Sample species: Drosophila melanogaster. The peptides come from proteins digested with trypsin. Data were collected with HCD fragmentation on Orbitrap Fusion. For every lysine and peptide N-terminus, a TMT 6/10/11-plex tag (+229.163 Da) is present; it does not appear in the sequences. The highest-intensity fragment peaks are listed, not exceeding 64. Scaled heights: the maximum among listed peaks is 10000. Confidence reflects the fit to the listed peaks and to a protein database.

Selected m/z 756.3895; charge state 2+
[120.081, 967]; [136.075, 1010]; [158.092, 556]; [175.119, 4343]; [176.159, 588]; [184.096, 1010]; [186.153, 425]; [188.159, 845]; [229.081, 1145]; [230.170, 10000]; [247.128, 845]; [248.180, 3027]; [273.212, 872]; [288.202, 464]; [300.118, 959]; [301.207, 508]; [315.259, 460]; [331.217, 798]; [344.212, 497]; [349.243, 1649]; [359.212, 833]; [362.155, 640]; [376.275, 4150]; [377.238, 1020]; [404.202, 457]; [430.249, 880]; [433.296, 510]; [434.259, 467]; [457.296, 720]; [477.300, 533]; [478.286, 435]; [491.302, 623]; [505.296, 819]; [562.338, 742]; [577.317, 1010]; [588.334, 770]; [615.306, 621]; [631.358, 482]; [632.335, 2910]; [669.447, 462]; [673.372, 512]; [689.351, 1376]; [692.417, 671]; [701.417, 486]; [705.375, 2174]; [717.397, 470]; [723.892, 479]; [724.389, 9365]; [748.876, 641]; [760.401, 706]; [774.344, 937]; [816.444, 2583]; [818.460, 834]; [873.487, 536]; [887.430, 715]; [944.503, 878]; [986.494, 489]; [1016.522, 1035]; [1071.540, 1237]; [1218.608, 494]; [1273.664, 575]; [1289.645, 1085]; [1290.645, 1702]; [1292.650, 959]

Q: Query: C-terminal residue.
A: Arginine, written R.

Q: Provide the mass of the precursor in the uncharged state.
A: With 1.00728 as the proton mass, (m/z − 1.00728) × 2 = 1510.764 Da.

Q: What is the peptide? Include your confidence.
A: FGAM(+15.99)LDQLTDR
Match probability: 0.99

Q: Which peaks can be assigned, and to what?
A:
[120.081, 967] immonium F; [136.075, 1010] n/a; [158.092, 556] y1-NH3; [175.119, 4343] y1; [176.159, 588] n/a; [184.096, 1010] n/a; [186.153, 425] n/a; [188.159, 845] n/a; [229.081, 1145] n/a; [230.170, 10000] cleaved tag; [247.128, 845] n/a; [248.180, 3027] n/a; [273.212, 872] n/a; [288.202, 464] n/a; [300.118, 959] n/a; [301.207, 508] n/a; [315.259, 460] n/a; [331.217, 798] n/a; [344.212, 497] n/a; [349.243, 1649] a1; [359.212, 833] n/a; [362.155, 640] n/a; [376.275, 4150] n/a; [377.238, 1020] b1; [404.202, 457] n/a; [430.249, 880] n/a; [433.296, 510] n/a; [434.259, 467] b2; [457.296, 720] n/a; [477.300, 533] a3; [478.286, 435] n/a; [491.302, 623] n/a; [505.296, 819] b3; [562.338, 742] n/a; [577.317, 1010] n/a; [588.334, 770] b4-CH4SO; [615.306, 621] y5-NH3; [631.358, 482] n/a; [632.335, 2910] y5; [669.447, 462] n/a; [673.372, 512] n/a; [689.351, 1376] n/a; [692.417, 671] n/a; [701.417, 486] b5-CH4SO; [705.375, 2174] n/a; [717.397, 470] n/a; [723.892, 479] n/a; [724.389, 9365] precursor-CH4SO^2; [748.876, 641] n/a; [760.401, 706] n/a; [774.344, 937] n/a; [816.444, 2583] b6-CH4SO; [818.460, 834] n/a; [873.487, 536] n/a; [887.430, 715] n/a; [944.503, 878] b7-CH4SO; [986.494, 489] n/a; [1016.522, 1035] n/a; [1071.540, 1237] y10-CH4SO; [1218.608, 494] n/a; [1273.664, 575] b10-CH4SO; [1289.645, 1085] n/a; [1290.645, 1702] n/a; [1292.650, 959] n/a

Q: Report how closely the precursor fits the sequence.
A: Calc. m/z 756.3899, error -0.5 ppm.

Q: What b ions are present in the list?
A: b1, b2 and b3.

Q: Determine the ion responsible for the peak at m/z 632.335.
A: The peak at m/z 632.335 belongs to y5, i.e. the last 5 residues (QLTDR), charge 1+.